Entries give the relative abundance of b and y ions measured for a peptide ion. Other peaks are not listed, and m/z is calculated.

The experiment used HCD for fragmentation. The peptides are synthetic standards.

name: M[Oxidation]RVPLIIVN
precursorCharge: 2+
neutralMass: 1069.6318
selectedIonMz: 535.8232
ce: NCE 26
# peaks
- 839.517 (100) b7,
- 726.433 (96) b6,
- 232.129 (43) y2,
- 133.061 (34) y1,
- 420.262 (33) b7++,
- 938.586 (19) b8,
- 613.349 (18) b5,
- 363.720 (15) b6++,
- 345.213 (4) y3,
- 469.796 (4) b8++,
- 403.212 (3) b3,
- 307.178 (1) b5++

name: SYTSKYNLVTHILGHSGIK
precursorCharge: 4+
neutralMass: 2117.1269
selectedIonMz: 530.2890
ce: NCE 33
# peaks
- 623.351 (100) y17+++,
- 711.415 (59) y7,
- 147.113 (59) y1,
- 776.436 (53) y14++,
- 598.331 (37) y6,
- 481.283 (31) y9++,
- 589.669 (27) y16+++,
- 251.103 (26) b2,
- 824.499 (26) y8,
- 694.904 (20) y13++,
- 531.806 (20) y10++,
- 581.341 (19) y11++,
- 404.250 (15) y4,
- 840.483 (12) y15++,
- 1062.605 (12) y10,
- 560.658 (9) y15+++,
- 789.420 (9) b14++,
- 658.014 (8) b18+++,
- 677.706 (8) y18+++,
- 528.772 (8) b9++,
- 260.197 (8) y2

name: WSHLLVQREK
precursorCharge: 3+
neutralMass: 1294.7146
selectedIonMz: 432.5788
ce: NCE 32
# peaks
- 560.315 (100) y4,
- 772.468 (85) y6,
- 659.383 (81) y5,
- 885.552 (58) y7,
- 555.325 (55) y9++,
- 511.809 (39) y8++,
- 147.113 (20) y1,
- 411.178 (18) b3,
- 432.740 (15) b7++,
- 330.195 (13) y5++,
- 443.279 (12) y7++,
- 524.262 (11) b4,
- 386.737 (10) y6++,
- 575.312 (9) b9++,
- 637.346 (6) b5,
- 274.119 (4) b2,
- 280.661 (4) y4++,
- 276.155 (3) y2,
- 736.414 (1) b6,
- 864.473 (1) b7

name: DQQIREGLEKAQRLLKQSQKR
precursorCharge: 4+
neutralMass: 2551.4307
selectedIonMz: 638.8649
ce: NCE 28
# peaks
- 770.456 (100) y19+++,
- 678.415 (82) y11++,
- 175.119 (44) y1,
- 595.027 (44) y15+++,
- 793.447 (41) b20+++,
- 244.093 (41) b2,
- 727.769 (38) y18+++,
- 742.463 (36) y12++,
- 806.984 (36) y13++,
- 495.311 (35) y12+++,
- 690.075 (26) y17+++,
- 636.366 (26) b16+++,
- 518.305 (19) y4,
- 642.897 (19) y10++,
- 954.045 (19) b16++,
- 646.363 (18) y5,
- 538.325 (18) y13+++,
- 1069.527 (18) b9,
- 372.151 (17) b3,
- 323.685 (14) y5++,
- 827.401 (13) b7,
- 774.458 (12) y6,
- 679.052 (10) b17+++,
- 889.997 (9) b15++,
- 593.667 (9) b15+++,
- 576.020 (7) y14+++,
- 414.204 (6) b7++,
- 485.235 (5) b4

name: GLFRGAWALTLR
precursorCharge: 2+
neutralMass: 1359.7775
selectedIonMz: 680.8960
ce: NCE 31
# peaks
- 175.119 (100) y1,
- 887.510 (74) y8,
- 972.541 (35) b9,
- 1186.673 (30) b11,
- 759.451 (28) y6,
- 859.457 (28) b8,
- 1073.589 (27) b10,
- 474.282 (19) b4,
- 573.372 (18) y5,
- 389.251 (14) y3,
- 502.335 (13) y4,
- 830.488 (12) y7,
- 288.203 (11) y2,
- 171.113 (11) b2,
- 788.420 (9) b7,
- 318.181 (7) b3,
- 537.298 (7) b10++,
- 522.309 (7) y9++,
- 486.774 (6) b9++,
- 595.843 (5) y10++

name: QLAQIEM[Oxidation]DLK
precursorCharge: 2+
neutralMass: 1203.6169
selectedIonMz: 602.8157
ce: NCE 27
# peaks
- 963.482 (100) y8,
- 764.386 (92) y6,
- 651.302 (91) y5,
- 313.187 (49) b3,
- 242.150 (48) b2,
- 260.197 (40) y2,
- 892.444 (36) y7,
- 522.259 (25) y4,
- 147.113 (19) y1,
- 482.244 (14) y8++,
- 446.726 (14) y7++,
- 375.224 (10) y3,
- 1076.566 (8) y9,
- 441.246 (8) b4,
- 945.435 (4) b8,
- 538.786 (3) y9++,
- 554.330 (2) b5,
- 1058.519 (2) b9,
- 683.372 (1) b6,
- 830.408 (1) b7,
- 326.155 (1) y5++